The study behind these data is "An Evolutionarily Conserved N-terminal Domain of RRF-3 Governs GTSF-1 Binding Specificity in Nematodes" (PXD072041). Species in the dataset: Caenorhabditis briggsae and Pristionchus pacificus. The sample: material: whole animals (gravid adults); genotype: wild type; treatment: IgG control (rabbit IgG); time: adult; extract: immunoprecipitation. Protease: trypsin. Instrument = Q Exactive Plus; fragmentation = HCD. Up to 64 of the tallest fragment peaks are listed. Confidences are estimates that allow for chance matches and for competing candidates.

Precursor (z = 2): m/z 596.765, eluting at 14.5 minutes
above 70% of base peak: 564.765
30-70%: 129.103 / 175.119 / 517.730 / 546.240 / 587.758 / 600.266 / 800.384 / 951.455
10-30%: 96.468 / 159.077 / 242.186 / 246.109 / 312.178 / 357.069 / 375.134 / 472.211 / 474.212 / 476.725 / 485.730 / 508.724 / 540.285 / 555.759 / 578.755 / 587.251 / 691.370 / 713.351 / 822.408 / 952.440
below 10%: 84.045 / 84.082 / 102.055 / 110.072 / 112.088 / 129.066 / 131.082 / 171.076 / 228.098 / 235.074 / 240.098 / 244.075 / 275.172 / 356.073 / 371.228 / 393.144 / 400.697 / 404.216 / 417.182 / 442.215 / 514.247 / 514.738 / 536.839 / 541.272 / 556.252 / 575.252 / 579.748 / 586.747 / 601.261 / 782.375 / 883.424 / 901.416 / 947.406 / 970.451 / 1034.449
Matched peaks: {"y1 +R": 175.12, "y2 +H": 312.18, "y3 +C[+57.0215]": 472.21, "y4 +Q": 600.27, "y5 +L": 713.35, "y6 +S": 800.38, "y6^2": 400.70, "y7^2 +M[+15.9949]": 474.21, "y8 +S": 1034.45, "y8^2": 517.73, "y9^2 +G": 546.24, "b2 +TG": 159.08, "b3 +S": 246.11, "b4 +M[+15.9949]": 393.14, "y6-H2O": 782.38, "y7-CH4SO": 883.42, "y7-CH4SO^2": 442.22, "y8-CH4SO": 970.45, "y8-CH4SO^2": 485.73, "y8-H2O^2": 508.72, "b3-H2O": 228.10, "b4-H2O": 375.13, "b6-H2O": 575.25, "a2": 131.08, "p-CH4SO^2": 564.77, "p-H2O^2": 587.76, "int. SM[+15.9949]": 235.07, "immonium Q-NH3": 84.05, "immonium H": 110.07, "immonium R-NH3": 112.09}
Proposed peptide: TGSM[+15.9949]SLQC[+57.0215]HR, secure
Mods: oxidation on M4 and carbamidomethylation on C8 | Explained intensity: 60% | Bonds covered: 9 of 9 | Organism: Pristionchus pacificus | Precursor neutral mass: 1191.515 Da | Order not fixed by the main ion series: none